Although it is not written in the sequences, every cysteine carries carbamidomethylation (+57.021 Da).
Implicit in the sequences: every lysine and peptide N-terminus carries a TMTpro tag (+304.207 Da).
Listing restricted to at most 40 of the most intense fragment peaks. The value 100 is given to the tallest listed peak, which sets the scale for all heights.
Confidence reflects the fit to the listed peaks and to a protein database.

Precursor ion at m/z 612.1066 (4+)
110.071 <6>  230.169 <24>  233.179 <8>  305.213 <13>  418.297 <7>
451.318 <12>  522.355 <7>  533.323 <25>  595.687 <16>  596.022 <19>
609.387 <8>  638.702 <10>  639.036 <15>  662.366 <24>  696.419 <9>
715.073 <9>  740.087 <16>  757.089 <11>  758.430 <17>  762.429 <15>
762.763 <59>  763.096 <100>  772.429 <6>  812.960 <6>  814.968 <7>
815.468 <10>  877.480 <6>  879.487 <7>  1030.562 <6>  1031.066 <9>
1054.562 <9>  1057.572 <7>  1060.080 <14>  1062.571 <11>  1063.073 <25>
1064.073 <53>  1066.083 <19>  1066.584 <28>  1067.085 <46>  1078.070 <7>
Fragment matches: 533.323 is b2, 662.366 is b3, 305.213 is intact tag, 451.318 is y1, 696.419 is y4, 609.387 is y3, 522.355 is y2, 418.297 is b1
First choice: LDELRDE[Methyl]GKASSAK
Match confidence: 0.15
Next best: LDELRD[Methyl]EGKASSAK (0.15); LDELR[Methyl]DEGKASSAK (0.10)
The fragments leave the site open.

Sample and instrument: Species of origin: Homo sapiens. The peptides result from digestion with trypsin. Instrument: Orbitrap Exploris 480; fragmentation: HCD.